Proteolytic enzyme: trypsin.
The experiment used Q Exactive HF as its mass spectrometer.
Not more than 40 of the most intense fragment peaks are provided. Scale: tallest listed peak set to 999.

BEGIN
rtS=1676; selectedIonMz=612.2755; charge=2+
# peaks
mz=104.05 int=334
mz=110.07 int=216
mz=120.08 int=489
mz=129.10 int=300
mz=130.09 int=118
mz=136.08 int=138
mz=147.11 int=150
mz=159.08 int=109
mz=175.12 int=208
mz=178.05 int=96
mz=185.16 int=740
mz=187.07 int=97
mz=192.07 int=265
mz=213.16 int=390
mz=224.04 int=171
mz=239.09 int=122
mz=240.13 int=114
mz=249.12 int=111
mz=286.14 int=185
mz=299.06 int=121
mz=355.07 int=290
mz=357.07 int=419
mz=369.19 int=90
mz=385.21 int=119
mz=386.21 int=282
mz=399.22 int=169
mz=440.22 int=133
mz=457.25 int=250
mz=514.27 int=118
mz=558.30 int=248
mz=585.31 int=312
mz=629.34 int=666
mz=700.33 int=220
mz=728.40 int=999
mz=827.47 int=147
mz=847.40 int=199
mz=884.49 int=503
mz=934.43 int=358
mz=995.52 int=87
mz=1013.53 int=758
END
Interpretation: TGMSFDAQPNR - 99%
Formula: C50H78N16O18S
Theoretical neutral mass: 1222.5401 Da
Precursor error: -3.0 ppm
Share of listed intensity explained: 25%
Bond coverage: 8 of 10
Neutral mass: 1222.536 Da
Order not fixed by the main ion series: T1-G2, P9-N10
Peaks accounted for:
ion	m/z
imm M	104.05
imm F	120.08
b2+	159.08
y1+	175.12
y3-NH3+	369.19
y3+	386.21
y4+	514.27
y5+	585.31
y6+	700.33
y7+	847.40
y8+	934.43